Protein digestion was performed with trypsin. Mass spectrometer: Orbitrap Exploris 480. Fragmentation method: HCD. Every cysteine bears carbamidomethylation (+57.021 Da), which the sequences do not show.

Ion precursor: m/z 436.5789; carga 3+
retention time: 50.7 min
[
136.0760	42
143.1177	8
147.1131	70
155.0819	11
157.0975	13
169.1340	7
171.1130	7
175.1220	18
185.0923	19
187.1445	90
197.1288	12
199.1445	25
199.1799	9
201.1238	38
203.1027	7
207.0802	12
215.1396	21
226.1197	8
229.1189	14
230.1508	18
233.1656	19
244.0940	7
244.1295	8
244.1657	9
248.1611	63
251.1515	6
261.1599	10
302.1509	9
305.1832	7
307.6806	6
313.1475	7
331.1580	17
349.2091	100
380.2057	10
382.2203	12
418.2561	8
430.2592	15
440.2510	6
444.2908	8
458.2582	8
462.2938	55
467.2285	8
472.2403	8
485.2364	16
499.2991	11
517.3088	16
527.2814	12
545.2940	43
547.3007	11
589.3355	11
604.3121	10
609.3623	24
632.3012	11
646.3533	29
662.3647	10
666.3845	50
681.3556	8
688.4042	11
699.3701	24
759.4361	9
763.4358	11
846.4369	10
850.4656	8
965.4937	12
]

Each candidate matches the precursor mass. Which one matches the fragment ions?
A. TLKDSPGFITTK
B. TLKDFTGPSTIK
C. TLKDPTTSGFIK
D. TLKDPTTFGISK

Option A: TLKDSPGFITTK.

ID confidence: 0.99
Annotation: 147.1131 [y1], 248.1611 [y2], 349.2091 [y3], 462.2938 [y4], 609.3623 [y5], 305.1832 [y5(2+)], 666.3845 [y6], 763.4358 [y7], 382.2203 [y7(2+)], 850.4656 [y8], 965.4937 [y9], 547.3007 [y10(2+)], 215.1396 [b2], 458.2582 [b4], 545.2940 [b5], 699.3701 [b7], 846.4369 [b8], 230.1508 [y2-18], 197.1288 [b2-18], 440.2510 [b4-18], 527.2814 [b5-18], 681.3556 [b7-18], 187.1445 [a2], 155.0819 [internal PG], 157.0975 [internal SP-28], 185.0923 [internal SP], 203.1027 [internal TT], 233.1656 [internal FI-28], 244.1295 [internal KD], 261.1599 [internal FI], 302.1509 [internal PGF]